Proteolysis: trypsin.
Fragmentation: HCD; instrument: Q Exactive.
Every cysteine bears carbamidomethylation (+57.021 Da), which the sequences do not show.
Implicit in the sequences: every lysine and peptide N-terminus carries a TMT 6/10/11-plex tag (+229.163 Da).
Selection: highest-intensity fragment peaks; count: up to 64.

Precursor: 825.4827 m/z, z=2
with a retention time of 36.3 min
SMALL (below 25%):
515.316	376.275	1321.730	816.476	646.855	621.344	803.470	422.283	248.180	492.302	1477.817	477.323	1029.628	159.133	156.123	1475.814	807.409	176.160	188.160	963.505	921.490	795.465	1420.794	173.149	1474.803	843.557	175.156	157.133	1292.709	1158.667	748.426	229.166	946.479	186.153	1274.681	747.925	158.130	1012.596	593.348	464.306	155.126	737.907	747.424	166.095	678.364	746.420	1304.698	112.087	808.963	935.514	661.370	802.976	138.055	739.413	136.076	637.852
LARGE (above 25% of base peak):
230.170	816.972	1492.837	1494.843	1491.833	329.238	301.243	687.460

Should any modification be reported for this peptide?
No.

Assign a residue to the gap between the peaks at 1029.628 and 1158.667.
The gap comes to 129.039. The residue that fits is glutamate (E), residue mass 129.043.

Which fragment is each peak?
376.275 (y1 +K), 477.323 (y2 +T), 687.460 (y4 +PL), 843.557 (y5 +R), 422.283 (y5++), 1029.628 (y7 +GE), 515.316 (y7++), 1158.667 (y8 +E), 1321.730 (y9 +Y), 661.370 (y9++), 329.238 (b1 +V), 492.302 (b2 +Y), 621.344 (b3 +E), 678.364 (b4 +G), 807.409 (b5 +E), 963.505 (b6 +R), 1274.681 (b9 +PLT), 637.852 (b9++), 1012.596 (y7-NH3), 1304.698 (y9-NH3), 946.479 (b6-NH3), 301.243 (a1), 464.306 (a2), 593.348 (a3), 935.514 (a6), 816.476 (p-H2O++), 816.972 (p-NH3++), 112.087 (Imm-R-NH3), 136.076 (Imm-Y), 230.170 (intact tag)

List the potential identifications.
VYEGERPLTK (99%)

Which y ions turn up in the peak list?
y1, y2, y4, y5, y7, y8 and y9.

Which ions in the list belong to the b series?
b1, b2, b3, b4, b5, b6 and b9.